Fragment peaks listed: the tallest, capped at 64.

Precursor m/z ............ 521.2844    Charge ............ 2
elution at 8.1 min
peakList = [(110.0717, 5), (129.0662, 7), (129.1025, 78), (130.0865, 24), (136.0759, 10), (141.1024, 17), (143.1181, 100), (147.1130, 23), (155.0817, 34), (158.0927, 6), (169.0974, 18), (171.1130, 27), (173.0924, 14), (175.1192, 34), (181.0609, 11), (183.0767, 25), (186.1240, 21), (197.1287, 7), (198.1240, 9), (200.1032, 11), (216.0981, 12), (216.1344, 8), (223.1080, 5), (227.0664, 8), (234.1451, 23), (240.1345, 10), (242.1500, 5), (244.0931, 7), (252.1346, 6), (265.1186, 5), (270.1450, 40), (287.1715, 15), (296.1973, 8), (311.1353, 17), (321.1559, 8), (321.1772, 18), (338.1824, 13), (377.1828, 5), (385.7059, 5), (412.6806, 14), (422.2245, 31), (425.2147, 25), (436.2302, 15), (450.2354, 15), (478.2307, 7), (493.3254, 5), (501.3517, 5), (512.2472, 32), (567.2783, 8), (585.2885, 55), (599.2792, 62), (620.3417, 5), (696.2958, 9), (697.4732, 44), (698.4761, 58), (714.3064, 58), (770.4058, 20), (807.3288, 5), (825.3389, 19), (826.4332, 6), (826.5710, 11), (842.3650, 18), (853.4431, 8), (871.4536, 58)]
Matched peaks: 147.1130 y1 +K | 234.1451 y2 +S | 321.1772 y3 +S | 422.2245 y4 +T | 585.2885 y5 +Y | 770.4058 y6 +K(cam) | 385.7059 y6²⁺ | 871.4536 y7 +T | 436.2302 y7²⁺ | 171.1130 b2 +AV | 620.3417 b5 +TK(cam)Y | 129.1025 y1-H2O | 130.0865 y1-NH3 | 216.1344 y2-H2O | 567.2783 y5-H2O | 853.4431 y7-H2O | 143.1181 a2 | 450.2354 internal TK(cam)Y | 136.0759 Y immonium
Assignment: AVTK(cam)YTSSK (0.90)
Calculated mass: 1040.5502 Da; Mass error: +3.9 ppm; Explained intensity: 41%; Backbone bonds with an ion: 7 of 8; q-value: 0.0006; Order not fixed by the main ion series: A1-V2

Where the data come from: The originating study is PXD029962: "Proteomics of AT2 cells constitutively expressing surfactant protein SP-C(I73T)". Sample origin: Mus musculus. Sample details: strain: C57BL/6J; material: isolated lung alveolar type 2 cells; genotype: wild type (WT/CreERT). Digestion protease: trypsin. Acquired on Q Exactive HF with HCD.